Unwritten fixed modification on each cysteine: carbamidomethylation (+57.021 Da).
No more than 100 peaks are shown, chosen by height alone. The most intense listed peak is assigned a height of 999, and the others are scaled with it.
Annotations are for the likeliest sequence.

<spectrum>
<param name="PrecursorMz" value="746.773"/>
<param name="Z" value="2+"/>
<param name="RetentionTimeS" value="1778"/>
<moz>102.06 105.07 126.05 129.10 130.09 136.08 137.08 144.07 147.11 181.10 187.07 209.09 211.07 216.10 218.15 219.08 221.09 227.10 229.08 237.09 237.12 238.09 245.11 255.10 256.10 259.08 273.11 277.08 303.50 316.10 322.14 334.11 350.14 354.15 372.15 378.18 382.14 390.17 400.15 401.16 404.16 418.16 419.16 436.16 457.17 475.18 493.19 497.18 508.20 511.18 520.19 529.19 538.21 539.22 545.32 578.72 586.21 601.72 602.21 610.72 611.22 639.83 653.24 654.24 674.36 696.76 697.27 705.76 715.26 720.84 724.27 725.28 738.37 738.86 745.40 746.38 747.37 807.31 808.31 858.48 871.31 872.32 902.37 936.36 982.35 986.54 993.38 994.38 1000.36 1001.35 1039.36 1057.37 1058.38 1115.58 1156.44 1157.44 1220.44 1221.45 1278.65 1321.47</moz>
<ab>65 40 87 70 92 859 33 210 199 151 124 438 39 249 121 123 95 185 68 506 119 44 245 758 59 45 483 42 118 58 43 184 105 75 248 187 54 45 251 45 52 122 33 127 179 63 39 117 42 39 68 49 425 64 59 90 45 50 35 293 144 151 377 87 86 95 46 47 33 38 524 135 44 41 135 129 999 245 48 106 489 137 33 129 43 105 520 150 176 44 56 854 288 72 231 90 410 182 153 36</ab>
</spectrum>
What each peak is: immonium E 102.06 | y1-H2O 129.10 | y1-NH3 130.09 | immonium Y 136.08 | immonium Y iso1 137.08 | a1 144.07 | y1 147.11 | int GE 187.07 | y2 218.15 | int YG 221.09 | a2 245.11 | b2-H2O 255.10 | b2-H2O iso1 256.10 | int EM(ox)-H2O 259.08 | b2 273.11 | int EM(ox) 277.08 | int GEM(ox)-H2O 316.10 | int TYG 322.14 | int GEM(ox) 334.11 | int YGE 350.14 | y3 378.18 | b3-H2O 418.16 | b3-H2O iso1 419.16 | b4-H2O 475.18 | b4 493.19 | y9-H2O²⁺ 520.19 | y9²⁺ 529.19 | y4 538.21 | y4 iso1 539.22 | y10-CH4SO²⁺ 578.72 | y10-H2O²⁺ 601.72 | y10²⁺ 610.72 | y10²⁺ iso1 611.22 | y5 653.24 | y5 iso1 654.24 | y6 724.27 | y6 iso1 725.28 | y7-CH4SO 807.31 | y7-CH4SO iso1 808.31 | y7 871.31 | y7 iso1 872.32 | y8-CH4SO 936.36 | y8-H2O 982.35 | y9-CH4SO 993.38 | y9-CH4SO iso1 994.38 | y8 1000.36 | y9-H2O 1039.36 | y9 1057.37 | y9 iso1 1058.38 | y10-CH4SO 1156.44 | y10-CH4SO iso1 1157.44 | y10 1220.44 | y10 iso1 1221.45 | y11 1321.47
First choice: (ac)-ETYGEM(ox)ADCCAK
Assignment confidence: very likely
Formula: C58H89N15O25S3
Intensity explained: 64%
Backbone bonds with an ion: 11 of 11
Protein: Albumin (ALB, P02768)
Species: Homo sapiens
Precursor neutral mass: 1491.531 Da
Order not shown by the fragments: none

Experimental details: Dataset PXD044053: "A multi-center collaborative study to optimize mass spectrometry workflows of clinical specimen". Sampled organism(s): Homo sapiens. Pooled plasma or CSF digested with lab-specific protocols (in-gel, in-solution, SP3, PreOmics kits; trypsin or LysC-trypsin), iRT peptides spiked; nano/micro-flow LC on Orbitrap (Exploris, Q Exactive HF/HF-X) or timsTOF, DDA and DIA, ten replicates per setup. Protein cleavage by trypsin. Fragmentation by HCD.